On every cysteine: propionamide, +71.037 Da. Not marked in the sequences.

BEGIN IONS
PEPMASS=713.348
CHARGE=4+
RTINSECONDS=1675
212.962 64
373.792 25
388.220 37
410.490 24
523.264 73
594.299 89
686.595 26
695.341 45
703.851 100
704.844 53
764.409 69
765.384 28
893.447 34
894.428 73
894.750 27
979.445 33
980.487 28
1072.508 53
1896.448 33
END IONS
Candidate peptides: {"AVSAQAGHTAPM(+15.99)RPSYSTQEGLAGYQR": "60%"}
Observed mass: 2849.363 Da
Fragment ions: [(594.30, "y5"), (894.43, "b10"), (523.26, "y4"), (764.41, "y7"), (1072.51, "b21++"), (893.45, "y8"), (979.45, "b19++")]

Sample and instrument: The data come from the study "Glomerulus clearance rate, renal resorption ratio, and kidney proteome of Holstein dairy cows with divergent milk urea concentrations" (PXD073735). The sample was taken from Bos taurus. Sample details: strain: German Holstein; material: kidney cortex and medulla; medium: total mixed ration, 15% crude protein. Protease for the digest: trypsin. Acquisition instrument: Q Exactive HF.